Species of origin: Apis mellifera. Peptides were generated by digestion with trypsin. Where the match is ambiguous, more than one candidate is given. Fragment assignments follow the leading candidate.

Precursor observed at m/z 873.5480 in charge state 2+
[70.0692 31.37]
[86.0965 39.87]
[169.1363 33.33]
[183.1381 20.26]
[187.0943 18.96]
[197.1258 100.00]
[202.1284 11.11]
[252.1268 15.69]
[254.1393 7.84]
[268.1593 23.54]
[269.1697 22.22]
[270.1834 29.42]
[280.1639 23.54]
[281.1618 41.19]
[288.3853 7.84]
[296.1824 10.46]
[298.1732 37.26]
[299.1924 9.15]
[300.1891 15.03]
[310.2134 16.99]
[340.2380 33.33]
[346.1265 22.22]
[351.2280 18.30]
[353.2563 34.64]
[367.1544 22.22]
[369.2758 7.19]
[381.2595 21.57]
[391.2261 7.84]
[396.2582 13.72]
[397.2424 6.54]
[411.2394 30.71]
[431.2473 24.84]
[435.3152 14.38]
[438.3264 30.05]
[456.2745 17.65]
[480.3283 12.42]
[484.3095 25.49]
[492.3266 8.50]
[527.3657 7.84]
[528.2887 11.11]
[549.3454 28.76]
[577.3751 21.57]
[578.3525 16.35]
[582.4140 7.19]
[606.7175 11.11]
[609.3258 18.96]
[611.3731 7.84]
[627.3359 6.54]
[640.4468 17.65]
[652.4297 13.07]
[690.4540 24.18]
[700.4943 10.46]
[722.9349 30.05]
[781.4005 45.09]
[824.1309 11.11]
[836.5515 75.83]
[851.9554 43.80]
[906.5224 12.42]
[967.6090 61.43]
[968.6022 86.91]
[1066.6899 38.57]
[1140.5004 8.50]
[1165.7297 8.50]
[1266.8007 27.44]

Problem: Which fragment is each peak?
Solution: {"y5": 527.3657, "y6": 640.4468, "y8": 836.5515, "y9": 967.6090, "y9++": 484.3095, "y10": 1066.6899, "y11": 1165.7297, "y12": 1266.8007, "b4": 381.2595, "b5": 480.3283, "y14-H2O++": 722.9349, "a4": 353.2563, "internal IPV": 310.2134, "internal PVIAPV": 577.3751, "imm. L/I": 86.0965}

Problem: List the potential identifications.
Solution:
  LGIPVTVVMPVIAPVIK (prob. 0.99)

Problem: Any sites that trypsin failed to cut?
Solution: The peptide contains none.

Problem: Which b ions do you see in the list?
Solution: b4 and b5.